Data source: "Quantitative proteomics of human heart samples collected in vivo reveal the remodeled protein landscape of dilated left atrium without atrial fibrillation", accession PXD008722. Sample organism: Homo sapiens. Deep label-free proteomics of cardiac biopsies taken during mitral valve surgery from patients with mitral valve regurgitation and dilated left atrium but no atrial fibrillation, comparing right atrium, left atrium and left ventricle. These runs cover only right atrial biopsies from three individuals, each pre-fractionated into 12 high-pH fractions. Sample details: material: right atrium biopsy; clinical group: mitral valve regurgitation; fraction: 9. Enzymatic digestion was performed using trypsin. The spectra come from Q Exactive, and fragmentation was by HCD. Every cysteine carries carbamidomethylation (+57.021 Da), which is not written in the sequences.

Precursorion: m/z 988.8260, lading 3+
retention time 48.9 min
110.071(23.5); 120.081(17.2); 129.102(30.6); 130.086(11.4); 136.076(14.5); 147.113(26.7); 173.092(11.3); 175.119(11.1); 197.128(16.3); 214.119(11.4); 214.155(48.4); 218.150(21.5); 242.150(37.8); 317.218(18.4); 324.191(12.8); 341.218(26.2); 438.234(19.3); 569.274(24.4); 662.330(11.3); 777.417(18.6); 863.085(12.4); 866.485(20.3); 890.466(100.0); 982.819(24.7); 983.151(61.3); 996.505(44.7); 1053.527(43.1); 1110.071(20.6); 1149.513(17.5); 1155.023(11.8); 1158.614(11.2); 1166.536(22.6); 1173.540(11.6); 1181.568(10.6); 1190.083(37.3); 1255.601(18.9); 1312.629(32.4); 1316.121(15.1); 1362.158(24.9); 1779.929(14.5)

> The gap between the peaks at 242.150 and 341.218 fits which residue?
The distance between the peaks is 99.068, which fits the residue mass of valine (V), 99.068.

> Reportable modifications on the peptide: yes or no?
No, none.

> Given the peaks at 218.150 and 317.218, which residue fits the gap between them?
Delta = 99.068; match: valine (V) (residue mass 99.068).

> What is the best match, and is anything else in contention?
QLVNMCINPDPEKRPDVTYVYDVAK
Match confidence: 99%

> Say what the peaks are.
m/z 129.102: y1-H2O
m/z 130.086: y1-NH3
m/z 136.076: imm. Y
m/z 147.113: y1
m/z 214.119: internal VN
m/z 214.155: a2
m/z 218.150: y2
m/z 242.150: b2
m/z 317.218: y3
m/z 324.191: b3-NH3
m/z 341.218: b3
m/z 438.234: b4-NH3
m/z 569.274: b5-NH3
m/z 777.417: y13^2
m/z 890.466: y15^2
m/z 982.819: precursor-H2O^3
m/z 983.151: precursor-NH3^3
m/z 996.505: y17^2
m/z 1053.527: y18^2
m/z 1110.071: y19^2
m/z 1181.568: y20-NH3^2
m/z 1190.083: y20^2
m/z 1255.601: y21^2
m/z 1312.629: y22^2
m/z 1316.121: b22-NH3^2
m/z 1362.158: y23^2
m/z 1779.929: y15

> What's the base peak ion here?
The identity of the m/z 890.466 peak is y15^2: the last 15 residues (PEKRPDVTYVYDVAK), charge 2+.

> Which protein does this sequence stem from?
Serine/threonine-protein kinase Nek7 (NEK7, Q8TDX7), residues 269 to 293.